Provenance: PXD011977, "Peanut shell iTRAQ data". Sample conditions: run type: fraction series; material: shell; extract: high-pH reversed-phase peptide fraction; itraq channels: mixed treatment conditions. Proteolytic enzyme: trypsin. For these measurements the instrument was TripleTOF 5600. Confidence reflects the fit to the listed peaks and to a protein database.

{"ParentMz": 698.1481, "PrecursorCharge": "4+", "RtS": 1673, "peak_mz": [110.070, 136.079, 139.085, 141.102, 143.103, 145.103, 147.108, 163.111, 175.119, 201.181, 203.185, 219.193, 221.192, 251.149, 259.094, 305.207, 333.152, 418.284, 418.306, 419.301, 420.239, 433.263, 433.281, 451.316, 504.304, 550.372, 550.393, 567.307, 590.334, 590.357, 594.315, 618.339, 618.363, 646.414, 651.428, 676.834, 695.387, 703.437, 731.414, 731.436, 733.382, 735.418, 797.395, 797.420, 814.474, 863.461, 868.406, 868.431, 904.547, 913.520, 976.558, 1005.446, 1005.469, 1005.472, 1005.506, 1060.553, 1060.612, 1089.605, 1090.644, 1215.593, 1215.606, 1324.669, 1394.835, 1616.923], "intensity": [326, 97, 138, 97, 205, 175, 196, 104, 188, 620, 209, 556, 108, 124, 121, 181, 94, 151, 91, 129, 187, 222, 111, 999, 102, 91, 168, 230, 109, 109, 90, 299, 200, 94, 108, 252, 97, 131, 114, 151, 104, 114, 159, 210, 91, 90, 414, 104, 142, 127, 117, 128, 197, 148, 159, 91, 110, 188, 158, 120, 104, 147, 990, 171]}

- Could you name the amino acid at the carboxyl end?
  K, that is, lysine.

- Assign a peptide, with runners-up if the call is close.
  [iTRAQ8plex]-QANITVELFNVEK[iTRAQ8plex]EDK[iTRAQ8plex] (0.99)

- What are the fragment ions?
  451.316: y1
695.387: y3
735.418: y7++
1616.923: y8
433.263: b1
504.304: b2
618.363: b3
731.436: b4
1060.612: b7
814.474: b5-H2O
590.357: a3
703.437: a4

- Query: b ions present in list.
  b1, b2, b3, b4 and b7.

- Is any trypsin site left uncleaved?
  1 left uncut: after K13.

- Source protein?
  Protein SIEVE ELEMENT OCCLUSION B (Ahy_A09g043248, A0A445BHW9), residues 514 to 529.